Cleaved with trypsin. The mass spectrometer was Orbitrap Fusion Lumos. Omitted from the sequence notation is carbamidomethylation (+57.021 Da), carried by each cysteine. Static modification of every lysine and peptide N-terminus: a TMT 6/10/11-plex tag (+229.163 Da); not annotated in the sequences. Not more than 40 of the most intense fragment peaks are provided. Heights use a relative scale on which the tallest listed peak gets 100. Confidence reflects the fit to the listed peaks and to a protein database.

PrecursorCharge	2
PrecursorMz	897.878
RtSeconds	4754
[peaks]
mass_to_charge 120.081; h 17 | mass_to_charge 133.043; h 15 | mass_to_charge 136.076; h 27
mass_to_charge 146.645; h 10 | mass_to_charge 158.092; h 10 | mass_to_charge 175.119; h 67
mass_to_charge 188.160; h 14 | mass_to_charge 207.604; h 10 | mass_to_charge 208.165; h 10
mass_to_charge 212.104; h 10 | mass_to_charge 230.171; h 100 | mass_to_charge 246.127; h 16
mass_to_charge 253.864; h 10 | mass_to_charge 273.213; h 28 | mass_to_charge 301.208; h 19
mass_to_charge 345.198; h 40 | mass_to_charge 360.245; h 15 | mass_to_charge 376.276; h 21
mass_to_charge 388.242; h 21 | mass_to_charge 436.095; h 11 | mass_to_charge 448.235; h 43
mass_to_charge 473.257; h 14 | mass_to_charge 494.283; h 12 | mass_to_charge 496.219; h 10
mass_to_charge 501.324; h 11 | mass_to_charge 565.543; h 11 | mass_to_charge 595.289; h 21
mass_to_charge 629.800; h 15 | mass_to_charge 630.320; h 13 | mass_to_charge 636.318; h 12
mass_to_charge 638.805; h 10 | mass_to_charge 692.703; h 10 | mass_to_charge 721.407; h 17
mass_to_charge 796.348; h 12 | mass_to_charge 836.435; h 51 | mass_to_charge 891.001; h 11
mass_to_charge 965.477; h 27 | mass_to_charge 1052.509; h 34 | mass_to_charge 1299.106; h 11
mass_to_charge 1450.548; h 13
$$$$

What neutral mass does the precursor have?
From (m/z − 1.00728) × 2 we get 1793.741 Da.

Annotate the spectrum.
  175.119 y1 +R
  448.235 y3 +CI
  1450.548 y10
  345.198 b1 +D
  473.257 b2 +Q
  636.318 b3 +Y
  796.348 b4 +C
  158.092 y1-NH3
  436.095 internal CDC
  120.081 imm. F
  133.043 imm. C(cam)
  136.076 imm. Y
  230.171 intact tag

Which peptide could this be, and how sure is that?
DQYCFECDCIR
Estimated probability: 0.99

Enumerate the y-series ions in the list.
y1, y3 and y10.